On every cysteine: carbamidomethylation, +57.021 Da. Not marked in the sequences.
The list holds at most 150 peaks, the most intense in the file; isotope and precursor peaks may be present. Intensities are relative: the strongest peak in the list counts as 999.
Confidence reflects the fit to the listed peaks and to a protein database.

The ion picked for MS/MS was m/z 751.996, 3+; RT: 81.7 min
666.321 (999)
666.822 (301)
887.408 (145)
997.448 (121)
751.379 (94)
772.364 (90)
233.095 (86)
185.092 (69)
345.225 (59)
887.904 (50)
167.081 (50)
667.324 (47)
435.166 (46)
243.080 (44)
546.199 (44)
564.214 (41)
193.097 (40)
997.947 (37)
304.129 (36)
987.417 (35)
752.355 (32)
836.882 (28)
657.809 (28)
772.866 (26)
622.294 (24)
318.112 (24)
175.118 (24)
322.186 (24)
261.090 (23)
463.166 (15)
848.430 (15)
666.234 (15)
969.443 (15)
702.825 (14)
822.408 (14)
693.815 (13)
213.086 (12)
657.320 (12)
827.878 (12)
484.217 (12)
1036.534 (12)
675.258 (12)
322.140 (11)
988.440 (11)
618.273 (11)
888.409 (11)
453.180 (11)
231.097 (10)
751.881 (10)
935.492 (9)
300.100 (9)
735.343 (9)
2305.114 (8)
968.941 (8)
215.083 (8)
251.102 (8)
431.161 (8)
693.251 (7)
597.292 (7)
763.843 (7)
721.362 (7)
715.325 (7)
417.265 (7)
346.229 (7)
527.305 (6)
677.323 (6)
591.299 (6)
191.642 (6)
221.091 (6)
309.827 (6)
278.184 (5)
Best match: EMGYTEPDPRDDLSGMDVAR
Est. probability: 90%
Mods: none; Calculated mass: 2252.9678 Da; Bond coverage: 10 of 19; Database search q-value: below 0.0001; From protein: Bifunctional aspartokinase/homoserine dehydrogenase 1 (thrA, P00561); Organism: Escherichia coli; Observed mass: 2252.966 Da
Peak identities: y1 (175.118); internal PD-CO (185.092); internal GY-CO (193.097); internal PD (213.086); internal GY (221.091); internal TE (231.097); a2 (233.095); b2-H2O (243.080); b2 (261.090); b3-H2O (300.100); internal GYT-H2O (304.129); b3 (318.112); internal GYT (322.140); y3 (345.225); y3+i (346.229); internal MGYT (453.180); b4-H2O (463.166); internal DPRD (484.217); b5-H2O (564.214); y12-H2O²⁺ (657.320); y12-NH3²⁺ (657.809); y12²⁺ (666.321); y12²⁺+i (666.822); y12²⁺+2i (667.324); b6-H2O (693.251); y13-NH3²⁺ (715.325); y7 (735.343); y14-NH3²⁺ (763.843); y14²⁺ (772.364); y14²⁺+i (772.866); y15-H2O²⁺ (827.878); y15²⁺ (836.882); y8 (848.430); y16²⁺ (887.408); y16²⁺+i (887.904); y16²⁺+2i (888.409); y17²⁺ (968.941); y17²⁺+i (969.443); y18-H2O²⁺ (988.440); y18²⁺ (997.448); y18²⁺+i (997.947)
Probable second peptide in the scan: YDSTTLTVGAGDFR [z=2] - y2 (322.186); y6 (622.294); y7 (721.362); y8 (822.408); y9 (935.492)

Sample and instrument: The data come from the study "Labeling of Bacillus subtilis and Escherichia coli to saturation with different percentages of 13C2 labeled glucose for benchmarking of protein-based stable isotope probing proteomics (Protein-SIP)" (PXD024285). Species in the dataset: Escherichia coli and Bacillus subtilis subsp. subtilis 6051-HGW. Experimental condition: strain: K12; material: cells; medium: M9 minimal medium with glucose; treatment: glucose-2-13C labeling; dose: 0% 13C2 glucose (natural abundance). Proteins were subjected to digestion with trypsin. Fragmentation by HCD; spectra measured on Q Exactive Plus.